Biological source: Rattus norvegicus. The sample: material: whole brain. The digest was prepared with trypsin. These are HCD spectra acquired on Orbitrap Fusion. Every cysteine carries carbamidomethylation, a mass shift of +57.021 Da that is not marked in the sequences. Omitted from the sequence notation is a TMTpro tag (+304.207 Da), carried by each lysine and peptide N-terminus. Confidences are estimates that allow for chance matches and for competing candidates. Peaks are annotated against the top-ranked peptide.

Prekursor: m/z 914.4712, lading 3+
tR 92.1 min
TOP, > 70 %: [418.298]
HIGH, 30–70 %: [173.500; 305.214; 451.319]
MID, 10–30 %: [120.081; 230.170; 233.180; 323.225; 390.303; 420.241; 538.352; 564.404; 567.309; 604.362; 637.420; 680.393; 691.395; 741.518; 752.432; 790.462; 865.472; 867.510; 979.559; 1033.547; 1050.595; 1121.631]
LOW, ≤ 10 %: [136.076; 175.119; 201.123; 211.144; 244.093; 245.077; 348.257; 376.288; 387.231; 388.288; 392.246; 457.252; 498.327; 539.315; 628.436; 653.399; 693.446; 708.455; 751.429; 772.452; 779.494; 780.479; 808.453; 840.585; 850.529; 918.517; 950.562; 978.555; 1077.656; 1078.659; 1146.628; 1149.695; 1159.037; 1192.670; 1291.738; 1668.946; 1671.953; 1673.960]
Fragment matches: {"y1": 451.319, "y2": 564.404, "y3": 693.446, "y4": 780.479, "y5": 867.510, "b1": 418.298, "b3": 604.362, "b4": 691.395, "b5": 790.462, "b6": 918.517, "b7": 1033.547, "b8": 1146.628, "b5-H2O": 772.452, "a1": 390.303, "imm. F": 120.081, "imm. Y": 136.076, "whole tag": 305.214}
Assignment: LGESVQDLSSFDEYSSELK (firm)
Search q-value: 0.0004
Species: Rattus norvegicus
Observed mass: 2740.392 Da
Probable co-eluting peptide: DFLAGGIAAAVSK (2+), giving y2 538.352, b2 567.309, y3 637.420, b3 680.393, y4 708.455, b4 751.429, y5 779.494, b5 808.453, y6 850.529, b6 865.472, b7 978.555, y9 1077.656